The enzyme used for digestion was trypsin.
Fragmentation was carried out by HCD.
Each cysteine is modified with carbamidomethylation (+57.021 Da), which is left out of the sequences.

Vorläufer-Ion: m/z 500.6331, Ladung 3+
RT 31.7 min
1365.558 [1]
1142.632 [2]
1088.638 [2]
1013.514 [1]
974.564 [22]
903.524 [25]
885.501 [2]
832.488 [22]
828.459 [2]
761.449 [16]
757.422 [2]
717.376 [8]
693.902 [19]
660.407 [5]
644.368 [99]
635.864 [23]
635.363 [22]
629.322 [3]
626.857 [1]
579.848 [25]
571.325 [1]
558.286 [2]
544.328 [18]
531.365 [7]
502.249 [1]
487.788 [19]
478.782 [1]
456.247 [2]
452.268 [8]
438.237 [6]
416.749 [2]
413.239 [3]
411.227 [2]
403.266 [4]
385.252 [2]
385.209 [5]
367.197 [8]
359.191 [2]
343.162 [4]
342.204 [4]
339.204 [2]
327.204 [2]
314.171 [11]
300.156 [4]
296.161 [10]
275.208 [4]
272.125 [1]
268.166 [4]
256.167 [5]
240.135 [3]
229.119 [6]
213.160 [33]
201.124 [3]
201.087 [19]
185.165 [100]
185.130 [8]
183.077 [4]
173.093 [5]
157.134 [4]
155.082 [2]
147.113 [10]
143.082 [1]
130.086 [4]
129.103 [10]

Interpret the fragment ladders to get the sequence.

Given a precursor m/z of 500.6331 and a charge of 3+, the neutral mass equals 1498.877 Da.

With water plus a proton (19.018) as the starting point, the y ladder from the C-terminus reads:
y1 147.113: +128.095 = K
y2 275.208: +128.095 = K
y3 403.266: +128.058 = Q
y4 531.365: +128.099 = K
y5 660.407: +129.042 = E
y6 761.449: +101.042 = T
y7 832.488: +71.039 = A
y8 903.524: +71.036 = A
y9 974.564: +71.040 = A
Step from the last y ion to MH+: 525.32 = a stretch that the mass alone does not identify

b series | from N-terminus | start H+ (1.007):
b2 213.160: +212.153 = possibly L/I + V
b3 342.204: +129.044 = E
b4 413.239: +71.035 = A

From b 413.239, y 974.564 and the neutral mass: 113.09 = L/I

Combined: <212.153>EALAAATEKQKK. These steps give only the mass of each gap. I and L are not distinguished.

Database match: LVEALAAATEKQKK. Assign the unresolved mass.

- LV: calculated 212.152, observed 212.153
Calculated mass 1498.872 Da; observed 1498.877 Da.

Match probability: 99%
Interpreted peaks: 129.103 -> y1-H2O, 130.086 -> y1-NH3, 143.082 -> AA internal, 147.113 -> y1, 155.082 -> AT-H2O internal, 157.134 -> AL-CO internal, 173.093 -> AT internal, 183.077 -> EA-H2O internal, 185.130 -> AL internal, 185.165 -> a2, 201.087 -> EA internal, 201.124 -> VE-CO internal, 213.160 -> b2, 229.119 -> VE internal, 256.167 -> ALA internal, 275.208 -> y2, 296.161 -> EAL-H2O internal, 300.156 -> VEA internal, 314.171 -> EAL internal, 327.204 -> ALAA internal, 342.204 -> b3, 359.191 -> TEK internal, 385.209 -> EALA internal, 403.266 -> y3, 413.239 -> b4, 416.749 -> y7^2+, 452.268 -> y8^2+, 478.782 -> y9-H2O^2+, 487.788 -> y9^2+, 531.365 -> y4, 544.328 -> y10^2+, 579.848 -> y11^2+, 635.363 -> y12-H2O^2+, 635.864 -> y12-NH3^2+, 644.368 -> y12^2+, 660.407 -> y5, 693.902 -> y13^2+, 761.449 -> y6, 832.488 -> y7, 903.524 -> y8, 974.564 -> y9